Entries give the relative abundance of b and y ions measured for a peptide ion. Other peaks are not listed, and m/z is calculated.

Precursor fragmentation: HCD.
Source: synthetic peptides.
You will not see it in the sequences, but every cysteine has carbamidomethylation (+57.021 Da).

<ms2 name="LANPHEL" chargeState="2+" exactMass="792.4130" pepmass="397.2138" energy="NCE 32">
<peakList>
  <pt mass="132.102" ab="4" ann="y1"/>
  <pt mass="185.128" ab="39" ann="b2"/>
  <pt mass="261.145" ab="3" ann="y2"/>
  <pt mass="299.171" ab="3" ann="b3"/>
  <pt mass="398.203" ab="100" ann="y3"/>
  <pt mass="495.256" ab="76" ann="y4"/>
  <pt mass="609.299" ab="6" ann="y5"/>
  <pt mass="662.326" ab="3" ann="b6"/>
  <pt mass="680.336" ab="30" ann="y6"/>
</peakList>
</ms2>

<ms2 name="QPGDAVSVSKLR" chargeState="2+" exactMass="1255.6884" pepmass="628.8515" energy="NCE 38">
<peakList>
  <pt mass="175.119" ab="33" ann="y1"/>
  <pt mass="226.119" ab="4" ann="b2"/>
  <pt mass="283.140" ab="3" ann="b3"/>
  <pt mass="288.203" ab="7" ann="y2"/>
  <pt mass="345.219" ab="5" ann="y6 2+"/>
  <pt mass="394.753" ab="2" ann="y7 2+"/>
  <pt mass="416.298" ab="6" ann="y3"/>
  <pt mass="430.272" ab="3" ann="y8 2+"/>
  <pt mass="487.785" ab="1" ann="y9 2+"/>
  <pt mass="503.330" ab="21" ann="y4"/>
  <pt mass="564.822" ab="7" ann="y11 2+"/>
  <pt mass="602.398" ab="16" ann="y5"/>
  <pt mass="689.430" ab="100" ann="y6"/>
  <pt mass="788.499" ab="40" ann="y7"/>
  <pt mass="841.405" ab="2" ann="b9"/>
  <pt mass="859.536" ab="36" ann="y8"/>
  <pt mass="974.563" ab="6" ann="y9"/>
  <pt mass="1031.584" ab="42" ann="y10"/>
  <pt mass="1128.637" ab="4" ann="y11"/>
</peakList>
</ms2>

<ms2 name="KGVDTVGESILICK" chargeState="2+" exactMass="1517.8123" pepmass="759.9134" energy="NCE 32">
<peakList>
  <pt mass="147.113" ab="15" ann="y1"/>
  <pt mass="186.124" ab="3" ann="b2"/>
  <pt mass="285.192" ab="11" ann="b3"/>
  <pt mass="307.143" ab="100" ann="y2"/>
  <pt mass="400.219" ab="19" ann="b4"/>
  <pt mass="420.228" ab="32" ann="y3"/>
  <pt mass="501.267" ab="7" ann="b5"/>
  <pt mass="533.312" ab="19" ann="y4"/>
  <pt mass="600.335" ab="18" ann="b6"/>
  <pt mass="646.396" ab="3" ann="y5"/>
  <pt mass="733.428" ab="14" ann="y6"/>
  <pt mass="786.399" ab="10" ann="b8"/>
  <pt mass="873.431" ab="19" ann="b9"/>
  <pt mass="919.492" ab="28" ann="y8"/>
  <pt mass="986.515" ab="37" ann="b10"/>
  <pt mass="1018.560" ab="8" ann="y9"/>
  <pt mass="1099.599" ab="54" ann="b11"/>
  <pt mass="1119.608" ab="11" ann="y10"/>
  <pt mass="1212.683" ab="30" ann="b12"/>
  <pt mass="1234.635" ab="4" ann="y11"/>
  <pt mass="1372.714" ab="3" ann="b13"/>
  <pt mass="1390.725" ab="13" ann="y13"/>
</peakList>
</ms2>

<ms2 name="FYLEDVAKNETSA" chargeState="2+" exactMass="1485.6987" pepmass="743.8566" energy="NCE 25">
<peakList>
  <pt mass="177.087" ab="58" ann="y2"/>
  <pt mass="311.139" ab="100" ann="b2"/>
  <pt mass="424.223" ab="26" ann="b3"/>
  <pt mass="553.266" ab="18" ann="b4"/>
  <pt mass="605.293" ab="14" ann="b10 2+"/>
  <pt mass="649.315" ab="43" ann="y6"/>
  <pt mass="655.817" ab="21" ann="b11 2+"/>
  <pt mass="699.333" ab="62" ann="b12 2+"/>
  <pt mass="720.352" ab="58" ann="y7"/>
  <pt mass="819.421" ab="29" ann="y8"/>
  <pt mass="838.398" ab="13" ann="b7"/>
  <pt mass="934.448" ab="38" ann="y9"/>
  <pt mass="1063.490" ab="41" ann="y10"/>
  <pt mass="1080.536" ab="16" ann="b9"/>
  <pt mass="1176.574" ab="48" ann="y11"/>
  <pt mass="1209.579" ab="21" ann="b10"/>
  <pt mass="1310.626" ab="19" ann="b11"/>
</peakList>
</ms2>